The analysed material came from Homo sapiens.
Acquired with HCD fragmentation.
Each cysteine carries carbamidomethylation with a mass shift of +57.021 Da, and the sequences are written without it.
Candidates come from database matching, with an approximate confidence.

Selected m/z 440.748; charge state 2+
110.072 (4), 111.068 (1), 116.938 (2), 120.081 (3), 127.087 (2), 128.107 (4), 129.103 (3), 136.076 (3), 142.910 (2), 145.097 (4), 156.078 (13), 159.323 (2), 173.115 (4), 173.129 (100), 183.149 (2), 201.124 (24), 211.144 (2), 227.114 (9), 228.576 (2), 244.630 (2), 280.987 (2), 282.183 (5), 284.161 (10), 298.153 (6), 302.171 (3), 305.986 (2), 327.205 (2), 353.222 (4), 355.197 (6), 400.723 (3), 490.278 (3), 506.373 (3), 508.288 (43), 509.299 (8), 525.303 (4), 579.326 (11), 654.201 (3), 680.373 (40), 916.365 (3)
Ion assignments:
- 156.078: y1 +H
- 227.114: y2 +A
- 298.153: y3 +A
- 508.288: y5 +PL
- 579.326: y6 +A
- 680.373: y7 +T
- 201.124: b2 +SI
- 302.171: b3 +T
- 284.161: b3-H2O
- 355.197: b4-H2O
- 173.129: a2
- 183.149: int PL-CO
- 211.144: int PL
- 282.183: int APL
- 353.222: int APLA
- 110.072: imm H
Candidate: SITAPLAAH, 99%
PTMs: none | Molecular formula: C39H65N11O12 | Calculated monoisotopic mass: 879.4814 Da | Intensity explained: 81% | Cleavages seen: 6 of 8 | Species: Homo sapiens | Residues whose order the peaks leave open: S1-I2, P5-L6